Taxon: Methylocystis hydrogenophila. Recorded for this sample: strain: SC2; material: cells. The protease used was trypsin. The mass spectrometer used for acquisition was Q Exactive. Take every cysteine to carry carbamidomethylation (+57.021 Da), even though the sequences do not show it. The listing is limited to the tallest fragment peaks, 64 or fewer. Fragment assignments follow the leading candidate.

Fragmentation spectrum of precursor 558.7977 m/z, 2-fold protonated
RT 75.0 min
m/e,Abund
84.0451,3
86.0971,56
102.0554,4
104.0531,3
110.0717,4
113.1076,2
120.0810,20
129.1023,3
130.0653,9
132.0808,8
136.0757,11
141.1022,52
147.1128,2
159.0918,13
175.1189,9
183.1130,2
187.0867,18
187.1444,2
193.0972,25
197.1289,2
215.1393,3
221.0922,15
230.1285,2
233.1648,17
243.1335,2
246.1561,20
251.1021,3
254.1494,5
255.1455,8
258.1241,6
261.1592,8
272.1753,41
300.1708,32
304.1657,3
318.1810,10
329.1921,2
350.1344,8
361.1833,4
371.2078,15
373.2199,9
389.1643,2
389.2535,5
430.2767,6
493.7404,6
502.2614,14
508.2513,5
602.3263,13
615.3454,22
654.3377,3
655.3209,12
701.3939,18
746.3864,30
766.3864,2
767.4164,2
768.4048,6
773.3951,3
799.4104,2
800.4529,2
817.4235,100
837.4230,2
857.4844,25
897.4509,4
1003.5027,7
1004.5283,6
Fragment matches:
immonium E-H2O 84.0451
immonium L/I 86.0971
immonium E 102.0554
immonium M 104.0531
immonium W 159.0918
y1 175.1189
internal IE-CO 215.1393
internal WA-CO 230.1285
internal IE 243.1335
y2-NH3 255.1455
internal WA 258.1241
y2 272.1753
b2 300.1708
b3 371.2078
y3 373.2199
internal WAM 389.1643
y8-NH3++ 493.7404
y4 502.2614
y5 615.3454
y6 746.3864
y7-H2O 799.4104
y7 817.4235
y8 1003.5027
Interpretation: LWAMIETPR
How sure: almost certain
PTMs: none | Calculated mass: 1115.5798 Da | Mass error: +1.0 ppm | Cleavages seen: 8 of 8 | Neutral mass: 1115.581 Da